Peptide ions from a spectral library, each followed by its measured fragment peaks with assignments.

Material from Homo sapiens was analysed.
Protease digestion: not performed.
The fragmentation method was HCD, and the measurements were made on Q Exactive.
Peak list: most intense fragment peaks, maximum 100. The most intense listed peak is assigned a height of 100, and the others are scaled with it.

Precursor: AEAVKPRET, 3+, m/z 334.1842
70.066=29.2 (imm(P))
72.082=25.9 (imm(V))
74.061=20.4 (imm(T))
84.045=13.3 (imm(E-H2O))
84.081=34.7 (imm(K-NH3))
86.061=3.3
86.097=58.3
88.040=2.5
90.056=5.1
102.055=34.7 (y_1-H2O)
104.071=12.7
110.072=15.3
112.087=2.6 (imm(R-NH3))
116.071=6.7
118.087=2.1
120.066=2.4 (y_1)
120.081=2.7
122.081=8.9
127.087=3.2
128.071=2.1
129.102=100.0
129.110=1.5
130.050=2.3
132.102=10.4
134.081=6.5
136.076=5.6
138.055=2.5
141.066=3.7
143.118=24.0
147.113=1.3
155.082=19.6
159.077=3.8
171.113=11.5
173.092=56.3 (a_2)
183.077=2.2 (b_2-H2O)
183.149=3.1
189.087=2.3
199.107=4.2
201.087=27.5 (b_2)
201.124=2.3
203.102=3.3
228.171=6.3
238.653=3.0
240.134=2.4
251.150=2.0
251.635=3.3 (y_4(2+))
254.159=2.5
266.161=2.3
272.124=2.9 (b_3)
283.176=28.5
284.922=2.8
286.151=6.8
288.028=1.8
293.666=1.7
295.828=4.2
298.178=2.7
302.661=1.9
307.169=6.2 (y_5-NH3(2+))
309.424=3.8
310.512=2.3
311.687=4.5
313.819=2.4
314.172=2.2
315.682=16.7 (y_5(2+))
317.190=4.9
317.442=6.0
319.537=2.4
322.506=2.8
324.694=2.4
325.191=2.6
326.187=2.5
327.536=2.6
328.181=2.8 (parent-H2O(3+))
328.872=3.1
330.445=4.1
330.696=4.9
345.888=2.6
350.209=2.6
355.209=6.0
365.219=4.0 (y_6(2+))
374.211=2.4
394.909=4.4
400.736=27.6 (y_7(2+))
401.232=6.7
402.563=3.0
405.729=4.9
411.907=7.8
414.245=3.7
414.733=2.9
434.739=2.3
440.261=3.4
443.740=6.1
456.251=16.8 (y_8-H2O(2+))
465.257=16.4 (y_8(2+))
468.292=5.7
489.271=2.3
502.262=78.5 (y_4)
565.347=6.8
630.358=29.3 (y_5)
729.423=4.7 (y_6)
Posterior probability: 90%

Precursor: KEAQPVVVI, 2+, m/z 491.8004
70.066=18.5 (imm(P))
72.082=100.0 (imm(V))
83.604=1.4
84.076=1.4
84.081=43.7 (imm(K-NH3))
86.097=53.0 (imm(L/I))
89.060=3.3
101.108=4.7 (a_1)
102.055=3.9 (imm(E))
103.039=3.3
104.071=3.7
110.072=1.3
120.081=4.1
123.117=4.4
129.102=70.5
132.102=46.4 (y_1)
133.086=2.4
136.076=2.4
141.066=2.4
155.082=4.6
159.077=4.5
166.087=2.4
169.133=8.1
171.149=3.8
173.092=9.9
173.128=1.6
185.165=4.0
186.124=8.9
187.072=11.6
189.086=3.4
197.129=6.9
197.165=4.2
199.144=7.7
201.087=10.2
201.124=1.4
216.123=12.0
217.082=1.6
226.118=5.0
227.102=1.5
231.170=30.1 (y_2)
244.129=8.8
260.196=8.4
277.652=5.4 (b_5(2+))
283.177=40.7
284.185=6.0
291.193=7.7
296.197=8.8 (int. PVV)
301.187=2.9 (a_3)
313.187=23.6
317.217=4.4
325.187=3.3 (int. QPV)
326.171=1.5
327.183=11.7 (b_6(2+))
343.197=7.3
357.212=5.8
363.237=9.9
376.718=4.6 (b_7(2+))
384.736=3.1
391.743=22.0
395.266=2.8 (int. PVVV)
396.263=5.2
414.214=1.3
414.271=59.3
416.265=1.5
426.762=1.4
428.287=3.5
435.276=7.5
439.255=3.2
440.213=3.1 (b_4-NH3)
456.283=8.7
457.239=9.2 (b_4)
482.813=2.8
483.310=7.5
485.286=3.5
527.357=8.2
529.345=7.0
541.371=10.3
552.342=3.8
553.337=4.8
554.295=1.3 (b_5)
556.308=3.6
569.366=29.4
581.329=3.3
628.419=4.6
640.435=2.9
641.400=1.5
653.361=24.8 (b_6)
666.413=2.7
685.387=5.3
723.441=6.5
725.463=10.7 (y_7)
735.404=3.8 (b_7-NH3)
739.509=5.9
742.445=1.5
752.429=52.7 (b_7)
781.448=1.5
784.369=3.2
823.505=1.5 (a_8)
851.502=17.6 (b_8)
854.531=7.9
Posterior probability: 95%

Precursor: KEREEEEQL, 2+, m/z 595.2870
84.045=19.1 (imm(E-H2O))
84.081=72.0 (imm(K-NH3))
85.029=4.0
86.097=38.0 (imm(L/I))
97.073=4.0
101.071=13.6 (imm(Q))
102.056=14.0 (imm(E))
104.071=44.5
110.072=39.5
122.082=18.2
126.055=5.7
129.102=100.0
132.102=10.0 (y_1)
136.076=9.2
138.055=3.5
147.076=3.4
166.053=32.2
168.066=3.7
173.092=4.9
187.071=4.5
189.087=3.4
201.086=4.3
201.124=5.1
203.103=4.6
213.123=3.6
215.139=4.8
231.097=10.8
240.097=3.5
240.134=19.1 (b_2-H2O)
242.150=9.4 (y_2-H2O)
243.133=18.3 (y_2-NH3)
253.129=3.6
258.144=4.6 (b_2)
260.160=3.8 (y_2)
265.121=10.6
267.109=20.7
299.061=3.5
355.069=13.5
357.068=13.8
366.179=10.9
421.232=3.4
427.709=3.7
463.234=3.6
465.708=7.4 (b_7(2+))
471.754=5.8
474.227=14.6
480.763=9.9
487.772=3.6
494.278=15.7
503.214=4.0
507.292=3.8
512.291=5.3
515.747=3.4
520.739=4.7 (b_8-H2O(2+))
521.227=10.2 (b_8-NH3(2+))
521.291=11.7
528.770=3.7
529.741=33.9 (b_8(2+))
530.229=16.9
536.789=4.0
538.259=4.5
538.753=4.5
543.292=25.2 (b_4)
550.287=3.8
555.784=4.7
558.798=5.6
560.227=12.6
560.557=4.4
560.895=3.4
563.802=11.9
564.298=23.6
572.804=3.5
576.811=4.4
577.772=3.7
578.294=3.8
585.316=5.2
585.809=43.4
586.773=14.4 (parent-NH3(2+))
586.832=29.7
587.270=18.1 (parent-NH3(2+) iso1)
588.573=5.9
588.910=4.9
590.764=4.9
628.373=12.0
629.385=18.6
630.388=21.5
791.296=3.9
801.375=5.3 (b_6)
816.444=5.1
833.827=3.5
840.331=3.9
925.453=19.0
929.489=5.4
930.420=19.8 (b_7)
931.465=4.7
987.546=10.0
1024.509=12.5
1058.505=10.8
1059.536=16.4
1086.556=4.1
Posterior probability: 98%

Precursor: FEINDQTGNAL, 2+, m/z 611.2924
86.097=100.0 (imm(L/I))
87.045=2.8
87.056=5.2 (imm(N))
89.060=6.1
97.073=3.1
101.071=5.2 (imm(Q))
102.055=10.5 (imm(E))
102.092=2.6
103.039=2.7
104.071=25.2
109.065=3.4
110.072=17.1
116.071=4.0
118.086=7.5
120.081=45.7 (imm(F))
122.081=15.6
123.117=2.8
129.055=2.7
129.102=39.3
130.065=2.8
131.071=4.9
132.102=42.2 (y_1)
133.086=6.8
135.081=3.8
136.076=28.3
141.066=3.7
147.102=9.9
149.081=2.7
154.050=4.2
156.077=10.9
159.077=5.4
159.092=3.5
166.053=5.8
166.087=6.9
171.077=5.0
173.092=10.1
175.108=7.0
183.149=3.7
186.088=5.3
187.072=5.0
189.087=20.3
197.129=3.2
201.087=8.5
201.124=8.2
202.108=2.9
203.103=2.8
203.140=13.3 (y_2)
215.140=9.7
217.082=26.7
217.155=3.0
219.132=4.8
229.118=6.6
231.096=4.7
231.171=3.9
233.150=3.0
235.021=2.6
240.135=3.9
243.109=2.6 (int. GNA)
243.135=8.6
244.093=2.6
249.123=16.3 (a_2)
258.146=2.6
260.198=2.7
265.118=6.4
267.107=3.7
273.119=2.6 (int. TGN)
274.102=3.5
277.118=26.5 (b_2)
293.112=3.4
303.050=2.7
311.171=4.2
330.167=3.2
331.138=2.6
339.240=3.3
390.207=3.7 (b_3)
498.231=2.6
501.342=2.7
533.275=2.6
554.732=2.6
570.784=3.3
583.369=3.8
584.360=7.6
601.819=5.1
602.769=9.9
619.276=2.6 (b_5)
624.408=12.3
624.833=6.8
668.406=2.5
696.447=3.9
697.444=5.3
712.282=2.6
715.309=2.9
731.310=3.5
814.364=7.7 (y_8-H2O)
878.376=5.3
879.404=2.8
928.357=2.7
1006.433=5.5
1090.484=2.8 (b_10)
1119.495=3.8
Posterior probability: 90%

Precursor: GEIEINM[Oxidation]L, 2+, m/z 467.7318
69.071=2.3
70.066=7.5
72.082=15.7
73.066=3.2
74.061=4.1
84.045=4.0 (imm(E-H2O))
84.081=3.2
86.097=100.0 (imm(L/I))
87.056=2.0 (imm(N))
89.060=2.7
97.071=2.1
101.071=1.9
102.055=6.9 (imm(E))
104.071=5.1
110.072=2.5
118.087=2.8
120.081=14.8
122.081=5.5
123.117=3.3
124.039=2.1
129.103=3.9
131.070=1.8
131.107=3.3
132.102=19.2 (y_1)
136.075=1.6
141.066=13.8
143.095=2.3
147.102=2.6
154.050=2.0
155.081=2.2
159.077=28.2 (a_2)
166.086=15.1
171.077=2.3
171.101=2.0
173.092=2.7
181.061=1.7
187.071=33.5 (b_2)
187.107=2.0
189.087=9.2
197.129=4.3
201.087=1.9
201.124=2.9
202.107=1.6
215.139=6.7 (y_2-CH4SO)
216.098=1.6
217.082=8.6
225.123=2.2 (int. EI-H2O)
228.134=2.7 (int. IN)
229.118=1.8
235.108=2.1
243.133=8.6 (int. EI)
253.118=9.6
262.085=12.1 (int. NM[Oxidation])
272.161=3.1 (a_3)
279.137=11.4 (y_2)
295.129=1.8
300.155=9.1 (b_3)
308.198=1.8
309.152=1.9
312.155=1.9
316.113=1.8
329.181=3.3 (y_3-CH4SO)
334.186=2.2
339.166=3.1 (int. EIN-H2O)
342.700=2.9
354.166=1.5
357.177=3.5 (int. EIN)
359.127=2.2
365.219=1.6
375.169=4.4 (y_3-H2O)
376.153=3.0 (y_3-NH3)
393.180=12.3 (y_3)
401.205=1.6 (a_4)
411.188=1.7 (b_4-H2O)
425.241=4.2
429.198=6.9 (b_4)
440.216=1.7
442.267=2.0 (y_4-CH4SO)
470.262=3.1 (int. IEIN)
486.200=4.6
493.282=2.4
504.209=3.0 (int. EINM[Oxidation])
506.267=3.0 (y_4)
536.271=4.5
542.281=2.0 (b_5)
553.301=4.1
554.284=3.2
571.310=5.4 (y_5-CH4SO)
581.291=1.8
600.267=1.9
617.296=6.0 (y_5-H2O)
618.291=1.7
656.327=3.0 (b_6)
664.331=1.5
667.365=3.0
682.348=2.0
684.399=3.1
704.376=2.6
716.357=1.5
718.368=1.5
Posterior probability: 99%